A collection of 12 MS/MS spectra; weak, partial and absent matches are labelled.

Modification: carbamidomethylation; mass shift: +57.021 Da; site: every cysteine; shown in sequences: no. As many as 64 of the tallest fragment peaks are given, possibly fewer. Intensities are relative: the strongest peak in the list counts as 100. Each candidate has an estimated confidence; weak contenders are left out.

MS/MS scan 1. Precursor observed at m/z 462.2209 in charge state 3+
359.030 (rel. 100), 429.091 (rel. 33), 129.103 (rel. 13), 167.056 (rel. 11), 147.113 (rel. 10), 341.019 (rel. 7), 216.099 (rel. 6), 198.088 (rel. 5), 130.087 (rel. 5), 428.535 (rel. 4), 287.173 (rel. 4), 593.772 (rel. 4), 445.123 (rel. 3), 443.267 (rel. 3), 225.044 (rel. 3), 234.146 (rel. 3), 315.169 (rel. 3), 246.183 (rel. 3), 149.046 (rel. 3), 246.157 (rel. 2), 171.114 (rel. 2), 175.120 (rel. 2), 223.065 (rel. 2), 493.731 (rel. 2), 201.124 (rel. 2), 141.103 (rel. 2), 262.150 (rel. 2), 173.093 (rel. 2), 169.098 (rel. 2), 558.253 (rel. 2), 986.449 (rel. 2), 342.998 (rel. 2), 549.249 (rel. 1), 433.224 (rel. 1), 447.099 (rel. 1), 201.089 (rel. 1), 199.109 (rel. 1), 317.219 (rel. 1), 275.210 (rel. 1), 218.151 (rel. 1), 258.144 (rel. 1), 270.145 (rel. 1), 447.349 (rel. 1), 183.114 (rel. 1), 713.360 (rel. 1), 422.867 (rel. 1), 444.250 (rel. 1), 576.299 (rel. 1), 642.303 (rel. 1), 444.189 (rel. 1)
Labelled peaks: [(147.113, "y1 +K"), (275.210, "y2 +K"), (576.299, "y5 +DEG"), (713.360, "y6 +H"), (986.449, "y9 +SGE"), (493.731, "y9^2"), (558.253, "y10^2 +E"), (593.772, "y11^2 +A"), (642.303, "y12^2 +P"), (428.535, "y12^3"), (199.109, "b2 +TP"), (270.145, "b3 +A"), (129.103, "y1-18"), (130.087, "y1-17"), (443.267, "y4-18"), (444.250, "y4-17"), (549.249, "y10-18^2"), (171.114, "a2")]
Leading candidate: TPAESGEHDEGKK
Estimated probability: 90%
Other candidates: nothing close
Theoretical neutral mass: 1383.6266 Da; Cleavages seen: 8 of 12; Protein: (thale cress) hypothetical protein (AXX17_At5g59620, A0A178ULL0)

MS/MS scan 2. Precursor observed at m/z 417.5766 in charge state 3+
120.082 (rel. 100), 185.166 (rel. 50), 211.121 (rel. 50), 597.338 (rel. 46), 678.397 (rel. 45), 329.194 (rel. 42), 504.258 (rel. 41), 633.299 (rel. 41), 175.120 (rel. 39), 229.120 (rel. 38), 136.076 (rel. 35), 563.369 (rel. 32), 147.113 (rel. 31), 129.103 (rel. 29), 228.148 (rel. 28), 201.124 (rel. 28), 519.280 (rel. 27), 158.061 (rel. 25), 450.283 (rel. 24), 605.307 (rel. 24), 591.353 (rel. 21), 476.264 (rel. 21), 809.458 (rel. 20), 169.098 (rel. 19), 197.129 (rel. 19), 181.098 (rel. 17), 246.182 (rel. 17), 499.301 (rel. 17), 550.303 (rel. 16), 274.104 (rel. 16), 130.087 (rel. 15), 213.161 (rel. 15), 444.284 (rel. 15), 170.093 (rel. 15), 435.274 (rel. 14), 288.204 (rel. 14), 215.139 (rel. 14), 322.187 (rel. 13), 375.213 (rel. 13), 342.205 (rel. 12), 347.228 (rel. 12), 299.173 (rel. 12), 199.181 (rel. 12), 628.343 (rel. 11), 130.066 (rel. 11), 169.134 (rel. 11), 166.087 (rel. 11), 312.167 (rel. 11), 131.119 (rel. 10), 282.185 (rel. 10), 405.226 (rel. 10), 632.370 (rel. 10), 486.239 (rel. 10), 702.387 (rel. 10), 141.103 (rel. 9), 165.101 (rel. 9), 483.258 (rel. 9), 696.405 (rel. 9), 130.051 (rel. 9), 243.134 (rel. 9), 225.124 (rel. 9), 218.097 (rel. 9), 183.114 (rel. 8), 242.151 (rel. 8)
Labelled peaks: [(175.120, "y1 +R"), (329.194, "y3 +PG"), (165.101, "y3^2"), (499.301, "y5 +GL"), (628.343, "y6 +E"), (312.167, "y3-17"), (199.181, "a2")]
Leading candidate: LLAPVEEGLPGR
Estimated probability: 90%
Other candidates: nothing close
Theoretical neutral mass: 1249.7030 Da; Cleavages seen: 4 of 11; Protein: Thiohydroximate-O-sulfate sulfur/sulfate-lyase (nitrile-forming) NSP5 (NSP5, Q93XW5)

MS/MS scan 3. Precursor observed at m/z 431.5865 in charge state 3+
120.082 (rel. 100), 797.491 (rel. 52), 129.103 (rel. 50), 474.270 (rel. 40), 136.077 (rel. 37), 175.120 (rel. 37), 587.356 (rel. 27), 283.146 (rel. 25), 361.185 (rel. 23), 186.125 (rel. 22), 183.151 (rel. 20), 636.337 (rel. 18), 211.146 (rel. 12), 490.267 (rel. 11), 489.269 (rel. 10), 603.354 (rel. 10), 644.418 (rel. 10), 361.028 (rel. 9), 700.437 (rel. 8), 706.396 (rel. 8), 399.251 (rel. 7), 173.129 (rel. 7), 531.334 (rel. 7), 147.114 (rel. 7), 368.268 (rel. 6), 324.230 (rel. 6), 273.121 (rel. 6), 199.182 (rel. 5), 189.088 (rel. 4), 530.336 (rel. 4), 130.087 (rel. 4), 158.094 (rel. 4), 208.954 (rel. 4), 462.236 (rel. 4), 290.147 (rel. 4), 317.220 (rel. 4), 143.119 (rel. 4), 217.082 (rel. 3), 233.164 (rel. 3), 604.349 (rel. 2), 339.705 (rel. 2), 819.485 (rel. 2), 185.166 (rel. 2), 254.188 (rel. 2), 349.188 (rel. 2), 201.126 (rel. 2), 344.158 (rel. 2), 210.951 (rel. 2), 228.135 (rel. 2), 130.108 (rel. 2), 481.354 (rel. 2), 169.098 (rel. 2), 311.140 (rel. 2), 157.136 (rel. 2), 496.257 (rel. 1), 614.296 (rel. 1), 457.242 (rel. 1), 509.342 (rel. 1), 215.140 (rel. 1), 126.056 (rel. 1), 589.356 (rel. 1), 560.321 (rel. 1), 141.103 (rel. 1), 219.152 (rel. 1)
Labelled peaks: [(175.120, "y1 +R"), (290.147, "y2 +D"), (361.185, "y3 +A"), (474.270, "y4 +L"), (587.356, "y5 +I"), (700.437, "y6 +I"), (797.491, "y7 +P"), (399.251, "y7^2"), (311.140, "b2 +FY"), (496.257, "b4 +GK"), (706.396, "b6 +PI"), (819.485, "b7 +I"), (158.094, "y1-17"), (273.121, "y2-17"), (344.158, "y3-17"), (457.242, "y4-17"), (283.146, "a2"), (183.151, "PI-28 internal"), (186.125, "GK internal"), (211.146, "PI internal"), (324.230, "PII internal"), (349.188, "YGK internal"), (120.082, "imm F"), (136.077, "imm Y")]
Leading candidate: FYGKPIILADR
Estimated probability: 99%
Other candidates: nothing close
Theoretical neutral mass: 1291.7289 Da; Cleavages seen: 8 of 10

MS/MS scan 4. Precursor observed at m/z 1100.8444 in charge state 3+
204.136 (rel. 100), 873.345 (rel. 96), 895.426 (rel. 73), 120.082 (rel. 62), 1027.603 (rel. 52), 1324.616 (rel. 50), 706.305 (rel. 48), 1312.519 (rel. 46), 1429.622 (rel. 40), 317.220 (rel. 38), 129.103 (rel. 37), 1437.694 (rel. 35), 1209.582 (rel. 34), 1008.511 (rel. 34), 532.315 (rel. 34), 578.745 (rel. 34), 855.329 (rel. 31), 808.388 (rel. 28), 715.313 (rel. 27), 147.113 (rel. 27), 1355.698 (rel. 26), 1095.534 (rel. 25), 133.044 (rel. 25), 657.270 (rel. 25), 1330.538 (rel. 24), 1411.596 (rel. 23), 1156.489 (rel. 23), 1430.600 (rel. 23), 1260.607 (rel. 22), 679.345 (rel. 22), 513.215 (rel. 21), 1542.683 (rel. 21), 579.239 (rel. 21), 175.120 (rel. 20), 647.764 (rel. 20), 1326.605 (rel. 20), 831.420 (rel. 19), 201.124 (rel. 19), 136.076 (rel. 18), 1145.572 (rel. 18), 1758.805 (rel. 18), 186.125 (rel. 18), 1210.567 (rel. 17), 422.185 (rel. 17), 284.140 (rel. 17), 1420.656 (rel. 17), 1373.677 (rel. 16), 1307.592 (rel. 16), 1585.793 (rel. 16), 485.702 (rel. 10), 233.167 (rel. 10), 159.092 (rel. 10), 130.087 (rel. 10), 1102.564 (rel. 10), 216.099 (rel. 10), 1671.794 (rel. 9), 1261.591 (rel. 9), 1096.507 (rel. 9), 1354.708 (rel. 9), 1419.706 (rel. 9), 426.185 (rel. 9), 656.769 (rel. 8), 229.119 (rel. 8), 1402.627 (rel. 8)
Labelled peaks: [(147.113, "y1 +K"), (204.136, "y2 +G"), (317.220, "y3 +I"), (532.315, "y5 +SQ"), (679.345, "y6 +M(ox)"), (808.388, "y7 +E"), (895.426, "y8 +S"), (1008.511, "y9 +L"), (1095.534, "y10 +S"), (1209.582, "y11 +N"), (1324.616, "y12 +D"), (1437.694, "y13 +L"), (1671.794, "y15 +SF"), (1758.805, "y16 +S"), (513.215, "b5"), (657.270, "b7 +SG"), (873.345, "b9 +SE"), (1156.489, "b11 +PW"), (1330.538, "b13 +SS"), (1429.622, "b14 +V"), (1542.683, "b15 +I"), (129.103, "y1-18"), (130.087, "y1-17"), (186.125, "y2-18"), (831.420, "y8-64"), (1260.607, "y12-64"), (1307.592, "y12-17"), (1419.706, "y13-18"), (1420.656, "y13-17"), (855.329, "b9-18"), (1312.519, "b13-18"), (1411.596, "b14-18"), (201.124, "IS internal"), (216.099, "SQ internal"), (229.119, "LD internal"), (284.140, "PW internal"), (426.185, "PCPA internal"), (120.082, "imm F"), (133.044, "imm C(cam)"), (159.092, "imm W")]
Leading candidate: SPCPASGSEPWSSVISSFLDNSLSEM(ox)SQIGK
Estimated probability: 50%
Other candidates: SPCPASGSEPWSSVLSSFLDNSLSEM(ox)SQIGK (confidence 50%)
The I/L forms fit the peaks equally well.

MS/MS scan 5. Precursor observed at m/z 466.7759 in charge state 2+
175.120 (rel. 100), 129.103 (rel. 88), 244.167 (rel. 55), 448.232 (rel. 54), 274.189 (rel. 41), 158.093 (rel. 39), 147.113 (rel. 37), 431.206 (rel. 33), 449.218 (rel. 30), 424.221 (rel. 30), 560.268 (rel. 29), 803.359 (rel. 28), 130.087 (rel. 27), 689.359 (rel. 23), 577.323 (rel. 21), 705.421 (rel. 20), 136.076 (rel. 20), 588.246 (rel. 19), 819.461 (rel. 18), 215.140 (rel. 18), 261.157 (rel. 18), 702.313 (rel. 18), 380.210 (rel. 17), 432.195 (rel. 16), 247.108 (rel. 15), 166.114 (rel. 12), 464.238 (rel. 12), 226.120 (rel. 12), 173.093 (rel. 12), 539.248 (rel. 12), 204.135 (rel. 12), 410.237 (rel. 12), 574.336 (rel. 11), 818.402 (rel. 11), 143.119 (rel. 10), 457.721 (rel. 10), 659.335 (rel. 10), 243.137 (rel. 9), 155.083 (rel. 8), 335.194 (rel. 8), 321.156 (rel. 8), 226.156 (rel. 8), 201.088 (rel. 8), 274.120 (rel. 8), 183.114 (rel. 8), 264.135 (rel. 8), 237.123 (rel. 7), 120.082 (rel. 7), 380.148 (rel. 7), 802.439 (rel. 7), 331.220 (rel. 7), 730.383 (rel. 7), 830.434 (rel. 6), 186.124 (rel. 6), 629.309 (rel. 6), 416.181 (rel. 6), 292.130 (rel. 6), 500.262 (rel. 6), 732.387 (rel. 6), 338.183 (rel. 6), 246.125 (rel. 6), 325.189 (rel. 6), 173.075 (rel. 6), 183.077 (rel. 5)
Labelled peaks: [(147.113, "y1 +K"), (335.194, "y3 +ST"), (464.238, "y4 +E"), (577.323, "y5 +L"), (705.421, "y6 +K"), (819.461, "y7 +N"), (410.237, "y7^2"), (129.103, "y1-18"), (130.087, "y1-17"), (802.439, "y7-17"), (226.156, "b4-18^2")]
Leading candidate: INKLESTK
Estimated probability: 90%
Other candidates: nothing close
Theoretical neutral mass: 931.5338 Da; Cleavages seen: 6 of 7; Protein: ABC transporter E family member 2 (ABCE2, Q8LPJ4)

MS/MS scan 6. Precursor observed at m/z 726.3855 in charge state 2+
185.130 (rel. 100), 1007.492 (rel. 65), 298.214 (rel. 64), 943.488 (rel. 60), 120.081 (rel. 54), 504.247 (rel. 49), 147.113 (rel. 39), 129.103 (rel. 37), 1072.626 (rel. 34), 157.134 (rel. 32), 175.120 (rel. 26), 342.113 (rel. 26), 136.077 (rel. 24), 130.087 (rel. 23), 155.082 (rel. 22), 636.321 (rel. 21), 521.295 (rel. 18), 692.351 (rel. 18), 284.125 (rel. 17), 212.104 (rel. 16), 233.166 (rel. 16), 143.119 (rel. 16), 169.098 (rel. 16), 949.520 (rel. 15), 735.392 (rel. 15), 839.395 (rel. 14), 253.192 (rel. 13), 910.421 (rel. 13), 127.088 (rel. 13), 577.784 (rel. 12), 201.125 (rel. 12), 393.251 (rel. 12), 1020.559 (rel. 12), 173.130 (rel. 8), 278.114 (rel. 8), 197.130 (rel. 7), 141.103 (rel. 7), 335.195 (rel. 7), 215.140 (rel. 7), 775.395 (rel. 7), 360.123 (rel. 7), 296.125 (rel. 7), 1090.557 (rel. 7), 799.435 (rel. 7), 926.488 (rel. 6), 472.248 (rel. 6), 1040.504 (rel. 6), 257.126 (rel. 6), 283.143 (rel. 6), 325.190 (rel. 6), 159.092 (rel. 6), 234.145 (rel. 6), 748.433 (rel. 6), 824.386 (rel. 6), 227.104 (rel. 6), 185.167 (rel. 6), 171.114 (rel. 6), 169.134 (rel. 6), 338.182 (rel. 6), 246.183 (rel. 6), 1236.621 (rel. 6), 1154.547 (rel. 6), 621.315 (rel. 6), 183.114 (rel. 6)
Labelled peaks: [(147.113, "y1 +K"), (234.145, "y2 +S"), (335.195, "y3 +T"), (621.315, "y6 +NAT"), (692.351, "y7 +A"), (839.395, "y8 +M(ox)"), (910.421, "y9 +A"), (1007.492, "y10 +P"), (504.247, "y10^2"), (1154.547, "y11 +F"), (577.784, "y11^2"), (185.130, "b2 +AL"), (298.214, "b3 +L"), (129.103, "y1-18"), (130.087, "y1-17"), (775.395, "y8-64"), (943.488, "y10-64"), (472.248, "y10-64^2"), (1090.557, "y11-64"), (157.134, "a2"), (141.103, "PA-28 internal"), (169.098, "PA internal"), (257.126, "ANA internal"), (120.081, "imm F")]
Leading candidate: ALLFPAM(ox)ANATTSK
Estimated probability: 99%
Other candidates: nothing close
Theoretical neutral mass: 1450.7490 Da; Cleavages seen: 10 of 13

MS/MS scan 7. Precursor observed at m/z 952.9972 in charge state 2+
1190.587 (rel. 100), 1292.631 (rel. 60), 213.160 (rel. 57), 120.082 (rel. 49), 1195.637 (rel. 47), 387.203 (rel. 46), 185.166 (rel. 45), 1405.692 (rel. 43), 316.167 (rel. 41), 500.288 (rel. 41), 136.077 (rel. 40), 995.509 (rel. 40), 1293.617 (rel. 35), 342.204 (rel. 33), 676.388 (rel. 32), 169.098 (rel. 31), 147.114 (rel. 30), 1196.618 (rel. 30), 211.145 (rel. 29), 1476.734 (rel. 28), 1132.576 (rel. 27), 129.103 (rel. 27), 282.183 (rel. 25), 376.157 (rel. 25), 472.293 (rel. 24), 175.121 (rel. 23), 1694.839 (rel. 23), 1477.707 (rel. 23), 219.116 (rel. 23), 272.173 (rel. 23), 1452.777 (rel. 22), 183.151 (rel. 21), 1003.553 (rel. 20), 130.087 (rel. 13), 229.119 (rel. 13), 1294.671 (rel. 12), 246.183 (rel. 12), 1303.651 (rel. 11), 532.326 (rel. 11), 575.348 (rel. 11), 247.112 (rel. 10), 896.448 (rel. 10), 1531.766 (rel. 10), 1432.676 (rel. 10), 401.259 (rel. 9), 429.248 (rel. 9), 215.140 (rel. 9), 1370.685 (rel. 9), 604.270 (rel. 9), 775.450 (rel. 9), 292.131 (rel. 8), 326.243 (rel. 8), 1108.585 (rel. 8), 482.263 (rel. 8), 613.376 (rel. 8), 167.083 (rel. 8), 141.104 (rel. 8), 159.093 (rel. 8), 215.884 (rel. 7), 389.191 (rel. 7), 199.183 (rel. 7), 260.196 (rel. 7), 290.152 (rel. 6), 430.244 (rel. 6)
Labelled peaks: [(147.114, "y1 +K"), (246.183, "y2 +V"), (575.348, "y5 +SEI"), (676.388, "y6 +T"), (775.450, "y7 +V"), (1003.553, "y9 +NN"), (1132.576, "y10 +E"), (1292.631, "y11 +C"), (1405.692, "y12 +L"), (1476.734, "y13 +A"), (1694.839, "y15 +AF"), (896.448, "y16^2 +P"), (211.145, "b2 +LP"), (282.183, "b3 +A"), (429.248, "b4 +F"), (500.288, "b5 +A"), (613.376, "b6 +L"), (129.103, "y1-18"), (130.087, "y1-17"), (183.151, "a2"), (401.259, "a4"), (472.293, "a5"), (290.152, "AFA internal"), (316.167, "PAF internal"), (342.204, "EIV internal"), (387.203, "PAFA internal"), (120.082, "imm F")]
Leading candidate: LPAFALCENNVTSEIVK
Estimated probability: 99%
Other candidates: nothing close
Theoretical neutral mass: 1903.9713 Da; Cleavages seen: 13 of 16

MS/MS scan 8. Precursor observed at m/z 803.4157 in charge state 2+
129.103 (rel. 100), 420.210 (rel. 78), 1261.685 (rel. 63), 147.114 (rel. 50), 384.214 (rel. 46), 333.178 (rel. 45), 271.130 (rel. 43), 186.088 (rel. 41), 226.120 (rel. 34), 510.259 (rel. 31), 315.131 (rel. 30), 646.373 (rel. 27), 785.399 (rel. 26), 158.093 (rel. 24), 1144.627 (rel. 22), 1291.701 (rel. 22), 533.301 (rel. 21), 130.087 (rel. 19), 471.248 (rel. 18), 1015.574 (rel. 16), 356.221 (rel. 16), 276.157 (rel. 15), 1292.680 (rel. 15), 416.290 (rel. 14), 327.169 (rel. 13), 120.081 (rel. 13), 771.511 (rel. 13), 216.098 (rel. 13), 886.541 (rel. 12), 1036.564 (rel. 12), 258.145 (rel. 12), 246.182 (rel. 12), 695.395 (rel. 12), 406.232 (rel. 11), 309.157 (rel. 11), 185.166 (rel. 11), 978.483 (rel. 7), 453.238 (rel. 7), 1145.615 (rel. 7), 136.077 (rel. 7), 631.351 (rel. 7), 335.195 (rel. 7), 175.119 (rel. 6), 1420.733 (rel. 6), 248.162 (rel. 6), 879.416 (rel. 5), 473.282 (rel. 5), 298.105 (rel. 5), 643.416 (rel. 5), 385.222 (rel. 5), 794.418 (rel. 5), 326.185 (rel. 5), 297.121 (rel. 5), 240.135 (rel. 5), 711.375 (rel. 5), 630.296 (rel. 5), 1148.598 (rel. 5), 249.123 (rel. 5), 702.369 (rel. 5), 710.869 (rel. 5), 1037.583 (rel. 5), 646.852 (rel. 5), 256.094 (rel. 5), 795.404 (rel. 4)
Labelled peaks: [(147.114, "y1 +K"), (246.182, "y2 +V"), (416.290, "y4 +GL"), (643.416, "y6 +NL"), (771.511, "y7 +K"), (886.541, "y8 +D"), (1015.574, "y9 +E"), (1144.627, "y10 +E"), (1291.701, "y11 +F"), (1420.733, "y12 +E"), (710.869, "y12^2"), (186.088, "b2 +NA"), (315.131, "b3 +E"), (129.103, "y1-18"), (130.087, "y1-17"), (702.369, "y12-17^2"), (297.121, "b3-18"), (298.105, "b3-17"), (158.093, "a2"), (794.418, "prec-18^2"), (120.081, "imm F"), (711.375, "y12^2+i")]
Leading candidate: NAEFEEDKNLGLVK
Estimated probability: 99%
Other candidates: nothing close
Theoretical neutral mass: 1604.8046 Da; Cleavages seen: 10 of 13

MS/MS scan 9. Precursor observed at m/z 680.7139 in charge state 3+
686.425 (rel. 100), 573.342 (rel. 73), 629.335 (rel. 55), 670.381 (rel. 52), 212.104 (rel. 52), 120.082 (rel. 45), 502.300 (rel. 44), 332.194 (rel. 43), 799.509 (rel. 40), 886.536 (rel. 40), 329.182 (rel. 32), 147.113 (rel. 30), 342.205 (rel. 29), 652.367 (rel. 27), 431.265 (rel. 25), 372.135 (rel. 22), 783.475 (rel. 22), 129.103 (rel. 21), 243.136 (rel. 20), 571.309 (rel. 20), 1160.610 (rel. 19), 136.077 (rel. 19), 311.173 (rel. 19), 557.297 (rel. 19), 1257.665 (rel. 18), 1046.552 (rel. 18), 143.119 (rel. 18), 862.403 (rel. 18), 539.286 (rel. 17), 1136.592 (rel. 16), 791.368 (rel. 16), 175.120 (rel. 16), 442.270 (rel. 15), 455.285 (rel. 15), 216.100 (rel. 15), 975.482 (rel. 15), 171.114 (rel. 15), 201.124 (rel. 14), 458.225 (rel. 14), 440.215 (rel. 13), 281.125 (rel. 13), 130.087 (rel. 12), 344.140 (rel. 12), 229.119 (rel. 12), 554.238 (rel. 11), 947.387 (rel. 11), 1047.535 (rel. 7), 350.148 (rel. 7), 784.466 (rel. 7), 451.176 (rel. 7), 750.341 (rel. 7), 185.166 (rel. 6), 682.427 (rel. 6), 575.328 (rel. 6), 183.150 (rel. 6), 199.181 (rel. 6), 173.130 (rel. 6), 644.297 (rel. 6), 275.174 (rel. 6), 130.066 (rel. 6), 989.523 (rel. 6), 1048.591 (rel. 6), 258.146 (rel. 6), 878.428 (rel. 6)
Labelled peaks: [(147.113, "y1 +K"), (275.174, "y2 +Q"), (332.194, "y3 +G"), (431.265, "y4 +V"), (502.300, "y5 +A"), (573.342, "y6 +A"), (686.425, "y7 +L"), (799.509, "y8 +I"), (886.536, "y9 +S"), (1046.552, "y10 +C"), (1160.610, "y11 +N"), (1257.665, "y12 +P"), (629.335, "y12^2"), (201.124, "b2 +LS"), (329.182, "b3 +Q"), (442.270, "b4 +I"), (571.309, "b5 +E"), (670.381, "b6 +V"), (783.475, "b7 +I"), (129.103, "y1-18"), (130.087, "y1-17"), (258.146, "y2-17"), (243.136, "y5-17^2"), (311.173, "b3-18"), (652.367, "b6-18"), (1136.592, "b10-18"), (173.130, "a2"), (143.119, "AV-28 internal"), (171.114, "AV internal"), (212.104, "PN internal"), (216.100, "SQ internal"), (229.119, "EV internal"), (342.205, "IEV internal"), (372.135, "PNC internal"), (455.285, "IEVI internal"), (458.225, "SQIE internal")]
Leading candidate: LSQIEVIPNCSILAAVGQK
Estimated probability: 99%
Other candidates: nothing close
Theoretical neutral mass: 2039.1085 Da; Cleavages seen: 17 of 18

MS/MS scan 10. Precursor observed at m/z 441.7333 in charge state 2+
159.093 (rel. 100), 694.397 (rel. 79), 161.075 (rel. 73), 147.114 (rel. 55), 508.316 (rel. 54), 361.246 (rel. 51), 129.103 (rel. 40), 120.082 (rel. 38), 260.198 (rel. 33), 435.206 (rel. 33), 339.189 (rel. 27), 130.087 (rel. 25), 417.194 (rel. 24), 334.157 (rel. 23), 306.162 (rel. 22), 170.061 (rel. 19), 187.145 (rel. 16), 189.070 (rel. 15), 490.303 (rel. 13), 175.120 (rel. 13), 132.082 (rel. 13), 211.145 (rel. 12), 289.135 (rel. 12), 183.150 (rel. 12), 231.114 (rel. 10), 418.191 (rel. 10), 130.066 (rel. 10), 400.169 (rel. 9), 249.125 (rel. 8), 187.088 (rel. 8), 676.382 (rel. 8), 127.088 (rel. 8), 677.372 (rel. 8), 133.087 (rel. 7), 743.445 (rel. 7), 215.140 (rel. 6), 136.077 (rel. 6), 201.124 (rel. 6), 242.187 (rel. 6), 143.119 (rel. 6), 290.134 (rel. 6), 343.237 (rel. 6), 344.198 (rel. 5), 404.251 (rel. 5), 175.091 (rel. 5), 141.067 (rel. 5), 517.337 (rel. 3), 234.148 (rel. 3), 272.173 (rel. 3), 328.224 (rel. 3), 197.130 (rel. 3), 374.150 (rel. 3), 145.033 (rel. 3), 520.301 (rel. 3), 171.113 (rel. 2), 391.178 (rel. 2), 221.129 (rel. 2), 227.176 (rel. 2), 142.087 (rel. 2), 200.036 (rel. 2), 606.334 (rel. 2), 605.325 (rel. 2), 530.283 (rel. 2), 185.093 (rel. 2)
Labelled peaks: [(147.114, "y1 +K"), (260.198, "y2 +L"), (361.246, "y3 +T"), (508.316, "y4 +F"), (694.397, "y5 +W"), (189.070, "b2 +GM"), (129.103, "y1-18"), (130.087, "y1-17"), (242.187, "y2-18"), (343.237, "y3-18"), (490.303, "y4-18"), (676.382, "y5-18"), (677.372, "y5-17"), (339.189, "y5-17^2"), (161.075, "a2"), (187.145, "TL-28 internal"), (197.130, "TL-18 internal"), (215.140, "TL internal"), (221.129, "FT-28 internal"), (231.114, "FT-18 internal"), (249.125, "FT internal"), (306.162, "WF-28 internal"), (334.157, "WF internal"), (417.194, "WFT-18 internal"), (435.206, "WFT internal"), (120.082, "imm F"), (159.093, "imm W")]
Leading candidate: GMWFTLK
Estimated probability: 99%
Other candidates: nothing close
Theoretical neutral mass: 881.4469 Da; Cleavages seen: 5 of 6

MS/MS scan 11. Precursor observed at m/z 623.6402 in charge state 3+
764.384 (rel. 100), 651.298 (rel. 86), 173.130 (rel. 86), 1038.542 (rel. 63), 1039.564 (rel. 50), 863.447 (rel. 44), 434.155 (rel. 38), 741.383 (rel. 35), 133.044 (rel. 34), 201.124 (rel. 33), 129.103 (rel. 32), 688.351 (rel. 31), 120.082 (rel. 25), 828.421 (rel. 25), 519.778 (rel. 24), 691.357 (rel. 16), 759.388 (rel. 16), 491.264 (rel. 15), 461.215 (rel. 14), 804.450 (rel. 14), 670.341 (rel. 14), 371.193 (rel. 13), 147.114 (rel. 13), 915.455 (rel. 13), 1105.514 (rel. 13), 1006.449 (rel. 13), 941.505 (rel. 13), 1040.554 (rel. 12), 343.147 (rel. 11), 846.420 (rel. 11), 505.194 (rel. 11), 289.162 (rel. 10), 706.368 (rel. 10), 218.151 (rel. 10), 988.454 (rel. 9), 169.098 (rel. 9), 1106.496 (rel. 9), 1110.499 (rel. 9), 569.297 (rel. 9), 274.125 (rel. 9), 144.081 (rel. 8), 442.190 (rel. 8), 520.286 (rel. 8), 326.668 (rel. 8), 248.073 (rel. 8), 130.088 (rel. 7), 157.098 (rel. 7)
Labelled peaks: [(147.114, "y1 +K"), (218.151, "y2 +A"), (491.264, "y4 +CL"), (651.298, "y5 +C"), (764.384, "y6 +I"), (863.447, "y7 +V"), (1110.499, "y9 +SC"), (688.351, "b6"), (759.388, "b7 +A"), (846.420, "b8 +S"), (1006.449, "b9 +C"), (1105.514, "b10 +V"), (129.103, "y1-18"), (130.088, "y1-17"), (201.124, "y2-17"), (569.297, "b5-18"), (670.341, "b6-18"), (741.383, "b7-18"), (371.193, "b7-18^2"), (828.421, "b8-18"), (988.454, "b9-18"), (434.155, "ICC internal"), (133.044, "imm C(cam)")]
Leading candidate: KIDETTASCVICCLAK
Estimated probability: 99%
Other candidates: nothing close
Theoretical neutral mass: 1867.8842 Da; Cleavages seen: 9 of 15

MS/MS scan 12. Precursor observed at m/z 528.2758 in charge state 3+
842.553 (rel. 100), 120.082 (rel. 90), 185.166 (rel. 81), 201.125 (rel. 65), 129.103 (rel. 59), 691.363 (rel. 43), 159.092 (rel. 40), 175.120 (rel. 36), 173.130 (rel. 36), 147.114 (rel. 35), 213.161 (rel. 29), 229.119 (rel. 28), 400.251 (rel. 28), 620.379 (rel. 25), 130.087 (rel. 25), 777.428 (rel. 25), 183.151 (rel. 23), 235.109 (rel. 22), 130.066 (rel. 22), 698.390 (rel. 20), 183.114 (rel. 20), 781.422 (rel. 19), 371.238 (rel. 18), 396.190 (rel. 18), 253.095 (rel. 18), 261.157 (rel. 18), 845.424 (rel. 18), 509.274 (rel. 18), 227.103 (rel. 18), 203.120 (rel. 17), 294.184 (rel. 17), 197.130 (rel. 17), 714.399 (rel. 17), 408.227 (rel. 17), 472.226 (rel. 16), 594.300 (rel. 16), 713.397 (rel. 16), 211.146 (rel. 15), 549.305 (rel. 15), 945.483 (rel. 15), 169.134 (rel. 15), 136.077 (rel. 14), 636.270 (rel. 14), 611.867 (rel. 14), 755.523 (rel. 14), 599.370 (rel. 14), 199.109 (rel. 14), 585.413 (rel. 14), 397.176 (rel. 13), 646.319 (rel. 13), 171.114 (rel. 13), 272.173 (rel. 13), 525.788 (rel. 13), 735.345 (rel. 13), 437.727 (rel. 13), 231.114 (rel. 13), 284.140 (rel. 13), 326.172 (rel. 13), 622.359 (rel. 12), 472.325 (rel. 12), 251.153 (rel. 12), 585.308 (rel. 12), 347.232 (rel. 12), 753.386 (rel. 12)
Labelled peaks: [(147.114, "y1 +K"), (261.157, "y2 +N"), (408.227, "y3 +F"), (594.300, "y4 +W"), (691.363, "y5 +P"), (472.226, "y7^2 +HD"), (585.308, "y9^2 +IL"), (777.428, "b7"), (129.103, "y1-18"), (130.087, "y1-17"), (396.190, "b4-18"), (397.176, "b4-17"), (509.274, "b5-18"), (622.359, "b6-18"), (437.727, "b8-18^2"), (120.082, "imm F"), (159.092, "imm W")]
Leading candidate: QGLDILHDPWFNK
Estimated probability: 99%
Other candidates: nothing close
Theoretical neutral mass: 1581.7940 Da; Cleavages seen: 8 of 12; Protein: NAD-dependent malic enzyme 1, mitochondrial (NAD-ME1, Q9SIU0)

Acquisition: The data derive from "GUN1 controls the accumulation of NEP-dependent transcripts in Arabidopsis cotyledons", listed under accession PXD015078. The sample material stems from Arabidopsis thaliana. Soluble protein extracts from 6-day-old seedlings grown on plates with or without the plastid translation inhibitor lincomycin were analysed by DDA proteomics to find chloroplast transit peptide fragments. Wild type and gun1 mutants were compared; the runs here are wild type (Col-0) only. Proteins were proteolysed with trypsin. The spectra were recorded on Q Exactive.